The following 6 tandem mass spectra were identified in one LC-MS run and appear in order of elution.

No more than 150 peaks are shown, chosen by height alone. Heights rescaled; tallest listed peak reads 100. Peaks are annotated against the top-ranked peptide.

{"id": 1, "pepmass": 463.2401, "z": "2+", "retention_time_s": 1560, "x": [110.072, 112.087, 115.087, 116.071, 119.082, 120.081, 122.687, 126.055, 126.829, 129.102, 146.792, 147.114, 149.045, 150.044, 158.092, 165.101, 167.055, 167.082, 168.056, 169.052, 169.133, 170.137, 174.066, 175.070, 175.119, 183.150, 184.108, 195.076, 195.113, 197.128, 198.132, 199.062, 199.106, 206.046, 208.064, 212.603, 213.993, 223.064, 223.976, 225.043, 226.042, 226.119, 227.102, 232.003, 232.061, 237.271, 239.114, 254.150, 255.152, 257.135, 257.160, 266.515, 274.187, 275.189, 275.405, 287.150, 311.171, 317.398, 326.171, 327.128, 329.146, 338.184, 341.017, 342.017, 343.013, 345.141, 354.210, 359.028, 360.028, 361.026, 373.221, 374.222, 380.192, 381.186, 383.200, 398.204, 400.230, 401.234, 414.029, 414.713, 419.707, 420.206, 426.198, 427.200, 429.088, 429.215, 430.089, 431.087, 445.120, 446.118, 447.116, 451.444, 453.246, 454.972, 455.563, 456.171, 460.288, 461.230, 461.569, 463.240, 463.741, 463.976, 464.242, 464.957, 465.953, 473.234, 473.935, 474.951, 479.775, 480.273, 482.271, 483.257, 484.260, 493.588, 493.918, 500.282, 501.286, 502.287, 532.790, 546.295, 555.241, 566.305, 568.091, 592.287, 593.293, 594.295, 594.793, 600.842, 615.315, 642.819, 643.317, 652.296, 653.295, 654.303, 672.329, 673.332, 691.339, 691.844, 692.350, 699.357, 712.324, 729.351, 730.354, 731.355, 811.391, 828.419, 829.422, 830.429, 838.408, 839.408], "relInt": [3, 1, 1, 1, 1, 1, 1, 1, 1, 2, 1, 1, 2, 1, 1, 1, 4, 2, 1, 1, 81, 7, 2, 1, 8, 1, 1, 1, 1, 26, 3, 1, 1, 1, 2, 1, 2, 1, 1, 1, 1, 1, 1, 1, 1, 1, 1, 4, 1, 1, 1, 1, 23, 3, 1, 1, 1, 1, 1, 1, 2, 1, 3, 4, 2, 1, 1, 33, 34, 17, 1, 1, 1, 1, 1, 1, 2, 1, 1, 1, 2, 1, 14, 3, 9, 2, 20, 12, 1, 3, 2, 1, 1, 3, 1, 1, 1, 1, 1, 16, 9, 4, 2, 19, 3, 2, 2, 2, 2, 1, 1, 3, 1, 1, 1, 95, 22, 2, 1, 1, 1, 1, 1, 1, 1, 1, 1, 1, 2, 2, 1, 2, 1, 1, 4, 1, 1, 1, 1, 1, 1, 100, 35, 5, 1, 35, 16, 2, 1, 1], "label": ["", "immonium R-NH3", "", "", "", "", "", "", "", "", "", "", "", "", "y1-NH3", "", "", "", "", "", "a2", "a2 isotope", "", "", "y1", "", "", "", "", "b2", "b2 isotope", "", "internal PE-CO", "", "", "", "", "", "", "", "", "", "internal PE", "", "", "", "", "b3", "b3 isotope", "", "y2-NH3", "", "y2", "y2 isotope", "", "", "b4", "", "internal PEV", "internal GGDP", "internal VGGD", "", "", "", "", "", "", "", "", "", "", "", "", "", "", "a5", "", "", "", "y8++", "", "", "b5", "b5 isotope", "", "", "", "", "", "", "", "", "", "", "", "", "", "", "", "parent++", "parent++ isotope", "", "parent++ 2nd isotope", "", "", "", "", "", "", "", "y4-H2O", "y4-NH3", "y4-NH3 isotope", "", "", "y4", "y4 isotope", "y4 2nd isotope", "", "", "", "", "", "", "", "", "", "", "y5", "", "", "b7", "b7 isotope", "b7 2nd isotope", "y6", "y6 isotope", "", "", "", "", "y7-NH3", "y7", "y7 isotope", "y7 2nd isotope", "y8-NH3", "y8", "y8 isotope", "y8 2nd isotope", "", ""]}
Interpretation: PVGGDPEVR
Estimated confidence: secure
Other candidates: none close

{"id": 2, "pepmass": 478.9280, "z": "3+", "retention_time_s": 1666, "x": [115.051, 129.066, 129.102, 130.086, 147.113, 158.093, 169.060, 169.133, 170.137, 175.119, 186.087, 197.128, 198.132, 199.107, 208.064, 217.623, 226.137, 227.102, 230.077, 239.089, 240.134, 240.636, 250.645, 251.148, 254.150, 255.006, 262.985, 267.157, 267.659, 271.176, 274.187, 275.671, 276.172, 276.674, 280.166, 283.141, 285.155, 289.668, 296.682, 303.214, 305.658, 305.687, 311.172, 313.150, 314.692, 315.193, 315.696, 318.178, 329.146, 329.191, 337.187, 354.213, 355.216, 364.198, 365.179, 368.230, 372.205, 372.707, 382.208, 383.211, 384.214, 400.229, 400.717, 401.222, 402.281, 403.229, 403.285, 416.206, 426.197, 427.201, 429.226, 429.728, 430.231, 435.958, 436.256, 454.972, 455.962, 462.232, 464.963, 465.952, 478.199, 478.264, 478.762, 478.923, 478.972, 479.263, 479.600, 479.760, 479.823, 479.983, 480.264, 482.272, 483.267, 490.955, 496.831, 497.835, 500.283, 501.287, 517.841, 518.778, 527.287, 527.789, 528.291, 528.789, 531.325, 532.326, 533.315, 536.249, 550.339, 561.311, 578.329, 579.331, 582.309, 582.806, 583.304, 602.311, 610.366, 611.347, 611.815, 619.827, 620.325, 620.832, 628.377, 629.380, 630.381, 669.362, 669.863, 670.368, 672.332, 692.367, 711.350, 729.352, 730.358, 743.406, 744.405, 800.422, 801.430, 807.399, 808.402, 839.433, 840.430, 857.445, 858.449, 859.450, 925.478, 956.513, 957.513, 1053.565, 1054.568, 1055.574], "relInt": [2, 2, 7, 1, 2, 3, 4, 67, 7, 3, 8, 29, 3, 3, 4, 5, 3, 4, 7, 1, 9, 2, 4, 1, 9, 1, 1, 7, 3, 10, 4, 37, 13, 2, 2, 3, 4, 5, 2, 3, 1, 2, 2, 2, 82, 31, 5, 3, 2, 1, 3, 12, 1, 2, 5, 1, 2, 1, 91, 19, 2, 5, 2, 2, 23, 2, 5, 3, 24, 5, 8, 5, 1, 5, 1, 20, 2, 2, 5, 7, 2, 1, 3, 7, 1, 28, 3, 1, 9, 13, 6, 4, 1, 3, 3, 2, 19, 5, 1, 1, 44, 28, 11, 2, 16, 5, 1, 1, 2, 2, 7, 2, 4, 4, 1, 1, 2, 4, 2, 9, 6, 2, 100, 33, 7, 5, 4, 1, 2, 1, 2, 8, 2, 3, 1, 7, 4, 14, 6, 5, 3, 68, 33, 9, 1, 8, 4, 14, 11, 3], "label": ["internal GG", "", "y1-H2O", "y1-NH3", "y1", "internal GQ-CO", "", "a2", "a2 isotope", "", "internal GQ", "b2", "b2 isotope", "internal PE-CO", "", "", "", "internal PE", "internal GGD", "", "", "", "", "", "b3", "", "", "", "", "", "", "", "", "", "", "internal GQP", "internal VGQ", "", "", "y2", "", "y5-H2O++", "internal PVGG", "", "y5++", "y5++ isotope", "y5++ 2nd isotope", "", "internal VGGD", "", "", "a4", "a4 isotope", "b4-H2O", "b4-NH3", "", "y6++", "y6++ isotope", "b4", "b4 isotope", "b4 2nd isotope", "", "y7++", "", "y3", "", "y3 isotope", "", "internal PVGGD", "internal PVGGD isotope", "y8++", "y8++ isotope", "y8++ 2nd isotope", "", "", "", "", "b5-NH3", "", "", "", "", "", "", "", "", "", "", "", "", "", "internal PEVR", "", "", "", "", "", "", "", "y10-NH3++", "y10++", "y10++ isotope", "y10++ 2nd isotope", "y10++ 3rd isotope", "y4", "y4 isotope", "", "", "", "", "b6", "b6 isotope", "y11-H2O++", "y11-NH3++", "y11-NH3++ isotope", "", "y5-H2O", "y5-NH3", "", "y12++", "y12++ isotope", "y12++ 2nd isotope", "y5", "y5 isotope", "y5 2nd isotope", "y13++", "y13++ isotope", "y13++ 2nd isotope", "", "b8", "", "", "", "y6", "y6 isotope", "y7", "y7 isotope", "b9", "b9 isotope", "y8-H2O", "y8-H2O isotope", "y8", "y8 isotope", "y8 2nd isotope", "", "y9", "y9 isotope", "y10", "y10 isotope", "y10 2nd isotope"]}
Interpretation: PVGQPVGGDPEVRK
Estimated confidence: secure
Other candidates: none close

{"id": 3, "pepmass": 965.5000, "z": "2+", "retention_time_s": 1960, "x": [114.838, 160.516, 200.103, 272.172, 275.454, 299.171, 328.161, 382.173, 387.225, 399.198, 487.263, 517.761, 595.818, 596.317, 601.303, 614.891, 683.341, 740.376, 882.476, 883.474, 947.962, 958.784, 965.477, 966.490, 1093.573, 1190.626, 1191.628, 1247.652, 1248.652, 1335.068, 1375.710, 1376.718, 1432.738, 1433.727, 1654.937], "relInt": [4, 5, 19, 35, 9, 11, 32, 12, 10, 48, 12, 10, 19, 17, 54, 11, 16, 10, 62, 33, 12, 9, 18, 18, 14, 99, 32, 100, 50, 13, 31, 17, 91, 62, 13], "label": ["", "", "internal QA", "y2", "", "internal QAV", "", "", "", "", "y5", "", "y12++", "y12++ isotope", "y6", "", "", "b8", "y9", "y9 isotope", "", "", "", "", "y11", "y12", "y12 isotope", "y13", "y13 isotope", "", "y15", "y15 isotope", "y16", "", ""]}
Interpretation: [+43.0058]-RQAVGGAGPPNPAINGSAPR
Estimated confidence: probable
Other candidates: none close

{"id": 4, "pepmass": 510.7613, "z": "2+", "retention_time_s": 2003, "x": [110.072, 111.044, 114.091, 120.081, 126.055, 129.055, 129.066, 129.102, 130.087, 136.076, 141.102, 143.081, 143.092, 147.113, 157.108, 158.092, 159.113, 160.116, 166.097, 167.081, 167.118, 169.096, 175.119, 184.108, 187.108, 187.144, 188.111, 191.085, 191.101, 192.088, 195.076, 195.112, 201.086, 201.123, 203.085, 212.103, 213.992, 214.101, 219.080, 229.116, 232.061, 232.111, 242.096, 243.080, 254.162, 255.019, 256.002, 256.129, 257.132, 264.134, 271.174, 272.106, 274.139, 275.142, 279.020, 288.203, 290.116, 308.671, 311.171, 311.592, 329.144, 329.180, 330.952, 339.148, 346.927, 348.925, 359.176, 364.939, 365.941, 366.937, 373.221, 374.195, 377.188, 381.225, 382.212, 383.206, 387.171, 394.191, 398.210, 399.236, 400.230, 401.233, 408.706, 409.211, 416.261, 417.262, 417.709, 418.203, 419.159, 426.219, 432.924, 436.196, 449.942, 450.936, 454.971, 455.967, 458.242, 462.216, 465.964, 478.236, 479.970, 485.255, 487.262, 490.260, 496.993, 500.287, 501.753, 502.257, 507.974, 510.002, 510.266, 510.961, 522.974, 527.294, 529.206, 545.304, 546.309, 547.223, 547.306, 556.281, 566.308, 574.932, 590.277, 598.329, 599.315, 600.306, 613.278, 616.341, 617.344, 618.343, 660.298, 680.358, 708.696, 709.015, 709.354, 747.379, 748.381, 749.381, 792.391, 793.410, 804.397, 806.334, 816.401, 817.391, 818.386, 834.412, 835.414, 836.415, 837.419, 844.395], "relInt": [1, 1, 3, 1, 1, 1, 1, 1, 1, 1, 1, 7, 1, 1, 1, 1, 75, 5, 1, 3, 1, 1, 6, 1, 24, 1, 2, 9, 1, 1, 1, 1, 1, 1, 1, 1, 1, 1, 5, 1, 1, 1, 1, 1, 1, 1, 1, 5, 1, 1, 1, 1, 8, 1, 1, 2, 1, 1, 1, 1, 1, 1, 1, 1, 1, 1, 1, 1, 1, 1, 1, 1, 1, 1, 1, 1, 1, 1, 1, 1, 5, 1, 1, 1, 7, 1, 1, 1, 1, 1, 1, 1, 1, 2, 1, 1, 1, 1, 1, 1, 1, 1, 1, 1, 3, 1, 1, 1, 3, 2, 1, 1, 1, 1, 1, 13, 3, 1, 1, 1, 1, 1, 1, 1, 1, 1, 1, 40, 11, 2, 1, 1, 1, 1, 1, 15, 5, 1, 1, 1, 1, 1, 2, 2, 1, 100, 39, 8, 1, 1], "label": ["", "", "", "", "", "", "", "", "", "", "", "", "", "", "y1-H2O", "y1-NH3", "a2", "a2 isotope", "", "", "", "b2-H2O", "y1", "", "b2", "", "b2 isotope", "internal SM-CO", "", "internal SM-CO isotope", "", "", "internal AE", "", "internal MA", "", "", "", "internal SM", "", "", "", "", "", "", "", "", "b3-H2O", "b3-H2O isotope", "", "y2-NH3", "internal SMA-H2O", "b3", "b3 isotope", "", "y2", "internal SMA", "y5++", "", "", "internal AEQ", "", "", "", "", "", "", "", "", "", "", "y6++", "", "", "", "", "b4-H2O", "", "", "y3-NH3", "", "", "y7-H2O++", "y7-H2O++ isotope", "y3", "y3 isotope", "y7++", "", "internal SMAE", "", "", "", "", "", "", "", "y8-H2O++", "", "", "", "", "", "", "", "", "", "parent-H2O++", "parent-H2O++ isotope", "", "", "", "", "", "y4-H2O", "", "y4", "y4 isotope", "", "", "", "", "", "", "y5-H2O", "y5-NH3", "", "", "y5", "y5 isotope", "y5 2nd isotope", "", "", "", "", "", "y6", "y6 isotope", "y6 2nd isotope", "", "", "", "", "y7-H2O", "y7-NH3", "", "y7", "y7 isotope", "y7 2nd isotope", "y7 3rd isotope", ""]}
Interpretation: SVSMAEQLR
Estimated confidence: secure
Other candidates: none close

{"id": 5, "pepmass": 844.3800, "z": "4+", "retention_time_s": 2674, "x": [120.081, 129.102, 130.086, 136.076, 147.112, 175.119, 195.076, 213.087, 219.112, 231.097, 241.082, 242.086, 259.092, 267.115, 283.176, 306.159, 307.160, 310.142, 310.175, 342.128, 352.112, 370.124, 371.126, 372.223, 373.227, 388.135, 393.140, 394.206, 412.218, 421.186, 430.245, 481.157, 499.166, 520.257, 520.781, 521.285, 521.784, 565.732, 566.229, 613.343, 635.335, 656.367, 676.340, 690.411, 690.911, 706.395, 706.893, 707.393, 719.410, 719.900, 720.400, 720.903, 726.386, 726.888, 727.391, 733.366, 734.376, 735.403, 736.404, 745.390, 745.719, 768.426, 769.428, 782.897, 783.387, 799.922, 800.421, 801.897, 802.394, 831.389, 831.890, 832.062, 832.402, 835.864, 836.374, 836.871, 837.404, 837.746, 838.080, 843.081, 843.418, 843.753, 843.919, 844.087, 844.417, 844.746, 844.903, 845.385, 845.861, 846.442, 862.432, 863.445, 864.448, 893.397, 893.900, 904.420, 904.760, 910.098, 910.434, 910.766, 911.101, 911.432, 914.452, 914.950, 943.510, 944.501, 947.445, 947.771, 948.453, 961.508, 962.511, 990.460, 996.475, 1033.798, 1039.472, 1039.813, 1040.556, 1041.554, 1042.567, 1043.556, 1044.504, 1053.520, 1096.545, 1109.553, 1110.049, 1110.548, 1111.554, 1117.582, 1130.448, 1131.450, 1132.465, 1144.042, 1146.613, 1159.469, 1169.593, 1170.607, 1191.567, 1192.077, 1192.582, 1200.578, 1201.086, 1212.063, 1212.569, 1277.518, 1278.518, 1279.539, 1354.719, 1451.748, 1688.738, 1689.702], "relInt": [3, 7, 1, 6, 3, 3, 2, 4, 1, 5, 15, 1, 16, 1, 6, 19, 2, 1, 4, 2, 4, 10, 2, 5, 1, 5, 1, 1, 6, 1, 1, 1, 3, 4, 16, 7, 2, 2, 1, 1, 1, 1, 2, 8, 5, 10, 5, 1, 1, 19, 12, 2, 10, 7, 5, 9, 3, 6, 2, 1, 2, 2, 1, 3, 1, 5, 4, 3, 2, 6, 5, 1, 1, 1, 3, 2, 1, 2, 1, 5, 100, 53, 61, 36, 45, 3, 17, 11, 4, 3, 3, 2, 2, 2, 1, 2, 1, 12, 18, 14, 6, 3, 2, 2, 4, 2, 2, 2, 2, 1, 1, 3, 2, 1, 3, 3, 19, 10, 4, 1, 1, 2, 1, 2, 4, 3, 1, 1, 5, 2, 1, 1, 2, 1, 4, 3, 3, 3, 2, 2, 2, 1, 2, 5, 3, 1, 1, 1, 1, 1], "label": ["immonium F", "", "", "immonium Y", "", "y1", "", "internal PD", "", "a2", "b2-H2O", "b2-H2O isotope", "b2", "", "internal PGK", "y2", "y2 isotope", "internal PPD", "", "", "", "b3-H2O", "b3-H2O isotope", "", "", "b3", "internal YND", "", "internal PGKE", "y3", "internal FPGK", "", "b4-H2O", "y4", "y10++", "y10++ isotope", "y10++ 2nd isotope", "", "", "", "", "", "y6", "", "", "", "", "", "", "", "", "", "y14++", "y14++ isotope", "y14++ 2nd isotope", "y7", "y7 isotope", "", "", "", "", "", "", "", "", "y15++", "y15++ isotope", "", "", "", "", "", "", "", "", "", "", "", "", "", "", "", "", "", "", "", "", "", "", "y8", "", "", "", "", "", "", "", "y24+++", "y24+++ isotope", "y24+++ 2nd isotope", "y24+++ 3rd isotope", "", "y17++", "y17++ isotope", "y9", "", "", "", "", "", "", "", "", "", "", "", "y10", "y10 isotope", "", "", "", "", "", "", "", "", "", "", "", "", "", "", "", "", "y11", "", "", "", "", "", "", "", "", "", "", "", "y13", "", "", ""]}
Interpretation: EEEEEPPDHQYYNDFPGKEPPLGGVVDMR isolated at M+1
Estimated confidence: probable
Other candidates: none close

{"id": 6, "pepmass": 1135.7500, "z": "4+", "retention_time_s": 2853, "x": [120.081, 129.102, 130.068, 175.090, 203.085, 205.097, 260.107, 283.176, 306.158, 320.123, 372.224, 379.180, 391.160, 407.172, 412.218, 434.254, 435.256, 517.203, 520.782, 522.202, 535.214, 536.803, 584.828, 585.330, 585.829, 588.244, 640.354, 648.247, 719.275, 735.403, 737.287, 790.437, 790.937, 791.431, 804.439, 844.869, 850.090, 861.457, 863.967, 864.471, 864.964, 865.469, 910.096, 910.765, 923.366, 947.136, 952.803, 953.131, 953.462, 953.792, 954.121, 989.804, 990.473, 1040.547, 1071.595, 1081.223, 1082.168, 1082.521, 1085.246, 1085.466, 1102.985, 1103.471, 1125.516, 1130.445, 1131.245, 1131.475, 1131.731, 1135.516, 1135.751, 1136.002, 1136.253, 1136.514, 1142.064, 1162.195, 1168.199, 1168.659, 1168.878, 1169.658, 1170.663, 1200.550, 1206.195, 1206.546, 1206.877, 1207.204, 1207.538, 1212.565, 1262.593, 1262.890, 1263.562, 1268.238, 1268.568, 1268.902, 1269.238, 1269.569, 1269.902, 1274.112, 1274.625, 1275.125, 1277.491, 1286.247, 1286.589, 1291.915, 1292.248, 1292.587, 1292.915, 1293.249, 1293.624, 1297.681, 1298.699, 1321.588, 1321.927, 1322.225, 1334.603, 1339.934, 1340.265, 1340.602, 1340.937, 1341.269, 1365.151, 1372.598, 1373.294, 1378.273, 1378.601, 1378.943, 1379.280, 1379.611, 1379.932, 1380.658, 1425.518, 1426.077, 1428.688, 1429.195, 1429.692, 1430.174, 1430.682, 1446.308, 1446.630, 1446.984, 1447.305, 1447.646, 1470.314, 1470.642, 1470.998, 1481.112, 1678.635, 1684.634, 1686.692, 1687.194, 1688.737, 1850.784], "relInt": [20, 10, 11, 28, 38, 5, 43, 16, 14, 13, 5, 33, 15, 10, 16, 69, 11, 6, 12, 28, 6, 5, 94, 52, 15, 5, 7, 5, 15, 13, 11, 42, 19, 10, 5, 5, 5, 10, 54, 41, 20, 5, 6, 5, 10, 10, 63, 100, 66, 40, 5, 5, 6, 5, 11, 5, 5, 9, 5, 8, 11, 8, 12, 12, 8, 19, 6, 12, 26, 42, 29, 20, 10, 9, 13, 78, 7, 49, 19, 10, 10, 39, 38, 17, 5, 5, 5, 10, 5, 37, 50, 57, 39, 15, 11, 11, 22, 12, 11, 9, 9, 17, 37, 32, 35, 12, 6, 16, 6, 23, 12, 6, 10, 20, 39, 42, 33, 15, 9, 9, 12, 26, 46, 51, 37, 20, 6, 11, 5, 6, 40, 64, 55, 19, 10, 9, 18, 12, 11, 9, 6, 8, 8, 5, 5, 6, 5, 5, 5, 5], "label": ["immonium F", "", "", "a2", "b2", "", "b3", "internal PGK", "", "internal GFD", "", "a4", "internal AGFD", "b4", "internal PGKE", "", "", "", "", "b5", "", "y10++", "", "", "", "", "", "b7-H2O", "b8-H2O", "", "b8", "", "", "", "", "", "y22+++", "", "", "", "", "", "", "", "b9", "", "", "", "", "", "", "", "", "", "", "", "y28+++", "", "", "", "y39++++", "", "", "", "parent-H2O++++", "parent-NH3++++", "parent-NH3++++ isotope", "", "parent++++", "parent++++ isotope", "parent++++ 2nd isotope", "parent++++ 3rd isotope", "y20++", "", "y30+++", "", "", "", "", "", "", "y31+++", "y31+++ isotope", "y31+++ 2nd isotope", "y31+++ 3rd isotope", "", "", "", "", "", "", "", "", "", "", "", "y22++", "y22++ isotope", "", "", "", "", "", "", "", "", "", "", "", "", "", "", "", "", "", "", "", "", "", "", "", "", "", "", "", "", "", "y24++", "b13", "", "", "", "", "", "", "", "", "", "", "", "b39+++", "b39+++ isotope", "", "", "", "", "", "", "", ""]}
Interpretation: MAGFDGSAWDEEEEEPPDHQYYNDFPGKEPPLGGVVDM[+15.9949]RL
Estimated confidence: probable
Other candidates: none close

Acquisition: The sample analysed here came from Homo sapiens. Tandem mass spectra were obtained by HCD.